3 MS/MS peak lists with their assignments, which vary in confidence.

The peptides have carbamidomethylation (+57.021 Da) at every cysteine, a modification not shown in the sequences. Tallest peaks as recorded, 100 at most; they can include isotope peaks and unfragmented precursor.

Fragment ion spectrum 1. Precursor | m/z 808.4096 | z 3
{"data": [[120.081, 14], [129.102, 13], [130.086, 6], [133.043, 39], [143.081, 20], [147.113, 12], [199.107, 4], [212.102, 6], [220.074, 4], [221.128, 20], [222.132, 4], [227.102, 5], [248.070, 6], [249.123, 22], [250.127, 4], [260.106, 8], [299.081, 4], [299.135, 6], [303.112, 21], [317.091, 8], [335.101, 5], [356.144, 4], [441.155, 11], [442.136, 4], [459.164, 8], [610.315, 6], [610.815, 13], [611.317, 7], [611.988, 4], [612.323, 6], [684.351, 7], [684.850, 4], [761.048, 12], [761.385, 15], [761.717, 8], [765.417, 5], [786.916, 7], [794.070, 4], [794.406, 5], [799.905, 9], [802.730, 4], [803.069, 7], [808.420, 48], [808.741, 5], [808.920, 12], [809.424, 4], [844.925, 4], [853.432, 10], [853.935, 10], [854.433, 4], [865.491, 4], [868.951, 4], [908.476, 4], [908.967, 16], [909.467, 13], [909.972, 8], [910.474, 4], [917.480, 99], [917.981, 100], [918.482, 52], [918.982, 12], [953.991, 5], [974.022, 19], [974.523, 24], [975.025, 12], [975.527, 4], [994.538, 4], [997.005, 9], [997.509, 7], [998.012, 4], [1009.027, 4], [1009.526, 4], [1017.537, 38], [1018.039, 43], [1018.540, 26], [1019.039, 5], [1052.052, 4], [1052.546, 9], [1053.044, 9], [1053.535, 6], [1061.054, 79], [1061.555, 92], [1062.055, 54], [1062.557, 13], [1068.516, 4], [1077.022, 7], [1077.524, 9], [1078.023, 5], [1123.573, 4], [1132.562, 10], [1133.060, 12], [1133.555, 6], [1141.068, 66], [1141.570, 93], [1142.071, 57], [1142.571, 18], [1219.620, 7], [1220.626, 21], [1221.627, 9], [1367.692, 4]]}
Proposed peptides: {"[Carbamyl]-VCSSLPCLQRYLNRWQTAK": 0.80, "none of these": 0.20}
Explained peaks:
129.102,y1-H2O
130.086,y1-NH3
133.043,immonium C(cam)
143.081,b1
147.113,y1
220.074,int. CS-CO
248.070,int. CS
303.112,b2
317.091,int. CSS-H2O
335.101,int. CSS
459.164,b4-H2O
761.048,y18 3+
761.385,y18 3+ iso1
761.717,y18 3+ iso2
802.730,prec-NH3 3+
803.069,prec-NH3 3+ iso1
868.951,y13 2+
908.476,y14-H2O 2+
908.967,y14-NH3 2+
909.467,y14-NH3 2+ iso1
909.972,y14-NH3 2+ iso2
910.474,y14-NH3 2+ iso3
917.480,y14 2+
917.981,y14 2+ iso1
918.482,y14 2+ iso2
918.982,y14 2+ iso3
974.022,y15 2+
974.523,y15 2+ iso1
975.025,y15 2+ iso2
975.527,y15 2+ iso3
1009.027,y16-NH3 2+
1009.526,y16-NH3 2+ iso1
1017.537,y16 2+
1018.039,y16 2+ iso1
1018.540,y16 2+ iso2
1019.039,y16 2+ iso3
1052.052,y17-H2O 2+
1052.546,y17-NH3 2+
1053.044,y17-NH3 2+ iso1
1061.054,y17 2+
1061.555,y17 2+ iso1
1062.055,y17 2+ iso2
1062.557,y17 2+ iso3
1132.562,y18-NH3 2+
1133.060,y18-NH3 2+ iso1
1133.555,y18-NH3 2+ iso2
1141.068,y18 2+
1141.570,y18 2+ iso1
1142.071,y18 2+ iso2
1142.571,y18 2+ iso3

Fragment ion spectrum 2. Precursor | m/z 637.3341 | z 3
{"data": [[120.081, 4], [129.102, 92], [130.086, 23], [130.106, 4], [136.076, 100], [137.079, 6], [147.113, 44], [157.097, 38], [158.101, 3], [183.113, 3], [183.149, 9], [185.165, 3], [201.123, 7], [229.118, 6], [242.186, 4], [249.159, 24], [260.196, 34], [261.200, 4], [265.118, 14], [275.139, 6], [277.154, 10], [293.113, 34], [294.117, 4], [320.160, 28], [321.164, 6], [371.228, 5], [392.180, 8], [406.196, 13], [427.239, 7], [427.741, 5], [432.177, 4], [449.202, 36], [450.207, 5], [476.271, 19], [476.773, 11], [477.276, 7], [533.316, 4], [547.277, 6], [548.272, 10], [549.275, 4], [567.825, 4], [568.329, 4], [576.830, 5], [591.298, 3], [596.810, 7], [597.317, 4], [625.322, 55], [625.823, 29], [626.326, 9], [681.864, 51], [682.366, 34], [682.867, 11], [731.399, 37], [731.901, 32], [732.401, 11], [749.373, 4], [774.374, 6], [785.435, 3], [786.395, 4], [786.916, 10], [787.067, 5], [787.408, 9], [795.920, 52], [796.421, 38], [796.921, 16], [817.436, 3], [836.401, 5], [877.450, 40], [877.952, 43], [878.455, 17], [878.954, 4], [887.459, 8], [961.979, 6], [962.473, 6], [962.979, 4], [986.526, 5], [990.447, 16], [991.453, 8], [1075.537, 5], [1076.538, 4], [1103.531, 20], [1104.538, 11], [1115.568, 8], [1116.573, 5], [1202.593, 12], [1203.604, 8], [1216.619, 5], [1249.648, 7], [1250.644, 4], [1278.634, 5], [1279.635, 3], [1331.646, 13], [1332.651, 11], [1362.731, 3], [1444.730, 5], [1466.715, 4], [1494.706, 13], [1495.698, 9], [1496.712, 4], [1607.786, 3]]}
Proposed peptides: {"[Carbamyl]-LYEVLGVTRSASDSEIK": 0.90}
Explained peaks:
129.102,a1
130.086,y1-NH3
130.106,a1 iso1
136.076,immonium Y
137.079,immonium Y iso1
147.113,y1
157.097,b1
158.101,b1 iso1
183.113,int. VT-H2O
201.123,int. VT
229.118,int. EV
242.186,y2-H2O
260.196,y2
261.200,y2 iso1
265.118,int. YE-CO
293.113,int. YE
294.117,int. YE iso1
320.160,b2
321.164,b2 iso1
371.228,y3-H2O
392.180,int. YEV
449.202,b3
450.207,b3 iso1
476.271,y4
477.276,y4 iso1
547.277,y10 2+
548.272,b4
549.275,b4 iso1
591.298,y5
596.810,y11 2+
597.317,y11 2+ iso1
625.322,y12 2+
625.823,y12 2+ iso1
626.326,y12 2+ iso2
681.864,y13 2+
682.366,y13 2+ iso1
682.867,y13 2+ iso2
731.399,y14 2+
731.901,y14 2+ iso1
732.401,y14 2+ iso2
749.373,y7
786.916,y15-H2O 2+
795.920,y15 2+
796.421,y15 2+ iso1
796.921,y15 2+ iso2
836.401,y8
877.450,y16 2+
877.952,y16 2+ iso1
878.455,y16 2+ iso2
878.954,y16 2+ iso3
1075.537,y10-H2O
1076.538,y10-H2O iso1
1249.648,y12
1250.644,y12 iso1
1362.731,y13

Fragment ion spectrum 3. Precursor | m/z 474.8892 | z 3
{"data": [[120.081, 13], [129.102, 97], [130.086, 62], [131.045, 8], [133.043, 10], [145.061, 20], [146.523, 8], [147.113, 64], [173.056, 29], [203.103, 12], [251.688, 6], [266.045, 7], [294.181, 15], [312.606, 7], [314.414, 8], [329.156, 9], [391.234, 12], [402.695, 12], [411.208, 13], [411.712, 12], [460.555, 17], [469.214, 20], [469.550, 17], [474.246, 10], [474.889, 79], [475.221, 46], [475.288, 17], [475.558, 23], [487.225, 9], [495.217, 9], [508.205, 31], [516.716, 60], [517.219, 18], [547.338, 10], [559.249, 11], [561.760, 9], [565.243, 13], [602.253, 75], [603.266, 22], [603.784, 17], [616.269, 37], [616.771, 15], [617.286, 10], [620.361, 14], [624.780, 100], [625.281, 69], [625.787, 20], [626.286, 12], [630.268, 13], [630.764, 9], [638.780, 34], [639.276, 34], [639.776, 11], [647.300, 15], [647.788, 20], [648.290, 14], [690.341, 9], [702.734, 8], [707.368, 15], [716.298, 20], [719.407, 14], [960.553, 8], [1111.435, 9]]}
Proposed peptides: {"[Carbamyl]-ERTGDNCRPFK": 0.90}
Explained peaks:
120.081,immonium F
129.102,y1-H2O
130.086,y1-NH3
133.043,immonium C(cam)
145.061,a1
147.113,y1
173.056,b1
294.181,y2
329.156,b2
391.234,y3
402.695,y6-NH3 2+
411.208,y6 2+
411.712,y6 2+ iso1
469.214,prec-NH3 3+
469.550,prec-NH3 3+ iso1
474.889,prec 3+
475.221,prec 3+ iso1
475.558,prec 3+ iso2
487.225,b4
508.205,b8-NH3 2+
516.716,b8 2+
517.219,b8 2+ iso1
547.338,y4
565.243,b9 2+
602.253,b5
630.268,b10-NH3 2+
630.764,b10-NH3 2+ iso1
638.780,b10 2+
639.276,b10 2+ iso1
639.776,b10 2+ iso2
690.341,y5-NH3
707.368,y5
716.298,b6

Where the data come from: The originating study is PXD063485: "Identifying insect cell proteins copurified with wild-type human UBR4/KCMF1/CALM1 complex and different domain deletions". The sample was prepared from Trichoplusia ni. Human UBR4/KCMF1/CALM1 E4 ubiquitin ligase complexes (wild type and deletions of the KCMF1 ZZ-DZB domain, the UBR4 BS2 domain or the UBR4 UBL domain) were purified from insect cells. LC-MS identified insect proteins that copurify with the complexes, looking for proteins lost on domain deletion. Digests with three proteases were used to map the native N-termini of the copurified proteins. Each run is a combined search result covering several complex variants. Experimental condition: strain: High Five cells; material: purified recombinant human UBR4/KCMF1/CALM1 complex with copurified insect proteins; extract: HisTrap affinity and size-exclusion purification. The digestion used trypsin. Instrument = Orbitrap Exploris 480; fragmentation = HCD.